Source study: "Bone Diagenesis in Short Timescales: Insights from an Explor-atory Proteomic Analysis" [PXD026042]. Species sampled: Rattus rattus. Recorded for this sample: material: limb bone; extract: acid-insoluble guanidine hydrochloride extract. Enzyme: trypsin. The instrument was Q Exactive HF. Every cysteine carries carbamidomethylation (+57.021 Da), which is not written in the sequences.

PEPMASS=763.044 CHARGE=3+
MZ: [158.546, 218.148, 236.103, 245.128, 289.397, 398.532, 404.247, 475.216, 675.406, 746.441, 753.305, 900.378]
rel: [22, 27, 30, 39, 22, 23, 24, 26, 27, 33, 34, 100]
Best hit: FPVYDYDPSSLQEALSASVAK (good)
Modifications: none | Molecular formula: C104H155N23O35 | Share of listed intensity explained: 76% | Neutral mass: 2286.110 Da | Order taken from the database: F1-P2, V3-D7, P8-E13, L15-A17, S18-V19, A20-K21
Identified fragments: 900.378 b7 | 245.128 b2 | 753.305 int. PVYDYD | 746.441 y8 | 218.148 y2 | 675.406 y7 | 475.216 int. PVYD | 404.247 y4